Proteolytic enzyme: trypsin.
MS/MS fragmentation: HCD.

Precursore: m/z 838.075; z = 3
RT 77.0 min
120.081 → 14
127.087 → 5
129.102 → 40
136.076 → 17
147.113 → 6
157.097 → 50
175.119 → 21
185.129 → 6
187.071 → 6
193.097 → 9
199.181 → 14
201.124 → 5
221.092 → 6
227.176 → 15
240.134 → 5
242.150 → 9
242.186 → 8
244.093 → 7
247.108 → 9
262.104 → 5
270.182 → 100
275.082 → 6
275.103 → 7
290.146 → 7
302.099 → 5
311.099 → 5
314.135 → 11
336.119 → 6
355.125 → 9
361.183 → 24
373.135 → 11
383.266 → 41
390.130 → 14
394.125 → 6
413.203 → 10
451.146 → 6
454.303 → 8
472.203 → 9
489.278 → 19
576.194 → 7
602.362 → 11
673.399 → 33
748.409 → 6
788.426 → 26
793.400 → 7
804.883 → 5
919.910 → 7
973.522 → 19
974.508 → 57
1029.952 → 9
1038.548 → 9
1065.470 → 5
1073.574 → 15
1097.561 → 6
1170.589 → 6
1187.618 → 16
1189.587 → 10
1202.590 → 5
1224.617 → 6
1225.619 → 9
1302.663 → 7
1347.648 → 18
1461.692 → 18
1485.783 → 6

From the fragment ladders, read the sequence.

The precursor sits at m/z 838.075 with charge 3+, so the neutral mass is 2511.203 Da.

Starting from water plus a proton (19.018), the y series reads from the C-terminus:
y1 175.119: +156.101 = R
y2 290.146: +115.027 = D
y3 361.183: +71.037 = A
y4 489.278: +128.095 = K
y5 602.362: +113.084 = L/I
y6 673.399: +71.037 = A
y7 788.426: +115.027 = D
y8 974.508: +186.082 = W
y9 1073.574: +99.066 = V
y10 1187.618: +114.044 = N
y11 1347.648: +160.030 = C(+57.02)
y12 1461.692: +114.044 = N
Last y ion to MH+: 1050.52 = a gap that this step does not resolve

b ladder, starting at 1.007 for a proton, read from the N-terminus:
b? 157.097: +156.090 = maybe R, or G + V; order not shown
b? 270.182: +113.085 = L/I
b? 383.266: +113.084 = L/I
b? 454.303: +71.037 = A

Between the cleavages of b 454.303 and y 1461.692, by the precursor mass: 597.22 = a gap that this step does not resolve

Sequence with mass gaps: <156.090>LLA<597.22>NC(+57.02)NVWDALKADR. Read L as L or I.

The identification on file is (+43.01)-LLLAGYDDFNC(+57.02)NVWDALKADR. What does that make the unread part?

156.090: (+43.01)-L, 156.090 by calculation
597.22: GYDDF, 597.207 by calculation
Its calculated mass is 2511.185 Da, and the precursor gives 2511.203.

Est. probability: 99%
Ions assigned: 175.119 y1 | 290.146 y2 | 361.183 y3 | 489.278 y4 | 602.362 y5 | 673.399 y6 | 788.426 y7 | 974.508 y8 | 1073.574 y9 | 1187.618 y10 | 1347.648 y11 | 1461.692 y12 | 804.883 y13(2+) | 919.910 y15(2+) | 1029.952 y17(2+) | 1065.470 y18(2+) | 157.097 b1 | 270.182 b2 | 383.266 b3 | 454.303 b4 | 1170.589 y10-NH3 | 129.102 a1 | 242.186 a2 | 185.129 int LA | 187.071 int DA | 193.097 int GY-CO | 199.181 int LL-CO | 221.092 int GY | 227.176 int LL | 242.150 int LAG | 275.082 int NC(+57.02) | 336.119 int GYD | 394.125 int YDD | 451.146 int GYDD | 120.081 immonium F | 136.076 immonium Y